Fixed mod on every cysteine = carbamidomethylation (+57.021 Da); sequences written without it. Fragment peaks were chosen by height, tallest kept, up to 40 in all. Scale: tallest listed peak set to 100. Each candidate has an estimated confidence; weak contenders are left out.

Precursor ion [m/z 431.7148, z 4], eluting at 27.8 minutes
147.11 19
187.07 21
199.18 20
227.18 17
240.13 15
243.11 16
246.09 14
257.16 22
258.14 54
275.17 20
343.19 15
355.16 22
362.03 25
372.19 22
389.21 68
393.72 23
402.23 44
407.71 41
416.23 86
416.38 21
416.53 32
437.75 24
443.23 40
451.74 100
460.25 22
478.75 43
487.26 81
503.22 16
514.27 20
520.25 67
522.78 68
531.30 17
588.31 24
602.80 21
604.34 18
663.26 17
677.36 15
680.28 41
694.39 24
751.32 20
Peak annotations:
147.11 → y1+
243.11 → internal NQ
246.09 → internal MN
257.16 → y2-H2O+
258.14 → y2-NH3+
275.17 → y2+
343.19 → b3+
372.19 → y3-NH3+
389.21 → y3+
407.71 → b7-NH3++
416.23 → b7++
443.23 → b8-NH3++
451.74 → b8++
478.75 → b9-NH3++
487.26 → b9++
503.22 → y4-NH3+
514.27 → b10-NH3++
520.25 → y4+
522.78 → b10++
602.80 → b11++
663.26 → y5-NH3+
677.36 → b6-NH3+
680.28 → y5+
694.39 → b6+
751.32 → y6+
Peptide matches: {"KVDTHIHAAACMNQK": "99%"}
PTMs: only the fixed ones | Formula: C71H118N24O22S2 | Theoretical neutral mass: 1722.8294 Da | Intensity explained: 73% | Backbone bonds with an ion: 10 of 14 | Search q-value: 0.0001 | Neutral mass: 1722.830 Da | Residues whose order the peaks leave open: K1-D3, T4-I6

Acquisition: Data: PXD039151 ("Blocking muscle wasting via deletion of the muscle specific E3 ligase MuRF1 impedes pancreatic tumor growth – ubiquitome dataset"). Sample species: Mus musculus. The study asks whether the muscle-specific E3 ubiquitin ligase MuRF1 is required for muscle wasting caused by pancreatic cancer. Wild-type and MuRF1 knockout mice received orthotopic KPC pancreatic tumor cells or saline (sham), and tibialis anterior muscles were collected over tumor progression. This dataset covers the ubiquitinome, measured on pooled muscle samples per group. Tibialis anterior muscles pooled per group (3-6 mice), proteins extracted and trypsin digested, diGly (K-ε-GG) peptides enriched with the PTMScan Ubiquitin Remnant Motif kit, LC-MS/MS on Orbitrap Fusion Lumos. The sample: material: tibialis anterior muscle (pooled); extract: diGly (K-ε-GG) ubiquitin remnant peptide enrichment. The peptides result from digestion with trypsin. For these measurements the instrument was Orbitrap Fusion Lumos and fragmentation was done by HCD.